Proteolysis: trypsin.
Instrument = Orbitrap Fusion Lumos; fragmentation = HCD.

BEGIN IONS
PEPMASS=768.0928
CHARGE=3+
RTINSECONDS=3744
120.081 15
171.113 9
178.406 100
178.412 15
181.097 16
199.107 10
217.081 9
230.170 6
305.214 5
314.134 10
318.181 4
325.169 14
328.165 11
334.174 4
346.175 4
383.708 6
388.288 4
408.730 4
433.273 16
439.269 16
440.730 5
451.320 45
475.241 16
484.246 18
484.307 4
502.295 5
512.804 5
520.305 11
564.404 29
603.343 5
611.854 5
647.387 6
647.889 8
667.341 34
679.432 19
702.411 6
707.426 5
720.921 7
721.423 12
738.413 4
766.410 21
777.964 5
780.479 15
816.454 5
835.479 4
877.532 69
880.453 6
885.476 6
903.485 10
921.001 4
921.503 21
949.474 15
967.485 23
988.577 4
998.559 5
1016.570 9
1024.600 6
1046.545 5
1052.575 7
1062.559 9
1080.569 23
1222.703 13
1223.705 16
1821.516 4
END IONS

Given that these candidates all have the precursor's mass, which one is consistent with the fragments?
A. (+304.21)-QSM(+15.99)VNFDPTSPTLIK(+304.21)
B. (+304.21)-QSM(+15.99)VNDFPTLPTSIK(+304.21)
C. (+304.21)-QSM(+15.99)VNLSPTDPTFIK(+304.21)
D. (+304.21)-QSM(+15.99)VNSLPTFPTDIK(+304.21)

D

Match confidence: secure, 99%
Explained peaks: y5 = 877.53, y1 = 451.32, b3 = 667.34, y2 = 564.40, b6 = 967.49, b7 = 1080.57, b4 = 766.41, y3 = 679.43, b1 = 433.27, y5^2 = 439.27, y8 iso1 = 1223.71, PT-H2O internal = 181.10, y4 = 780.48, imm F = 120.08, b6-H2O = 949.47, y8 = 1222.70, PTF-H2O internal = 328.17, b2 = 520.31, b6-CH4SO = 903.49, PTD internal = 314.13, PT internal = 199.11, PT-CO internal = 171.11, TD internal = 217.08, b7-CH4SO = 1016.57, b7-H2O = 1062.56, a7 = 1052.58, b5 = 880.45, y6 = 1024.60, b4-CH4SO = 702.41, tag ion = 305.21, y6^2 = 512.80, b2-H2O = 502.30, y8^2 = 611.85, b5-CH4SO = 816.45, y8-NH3^2 = 603.34, a4 = 738.41, PTF internal = 346.18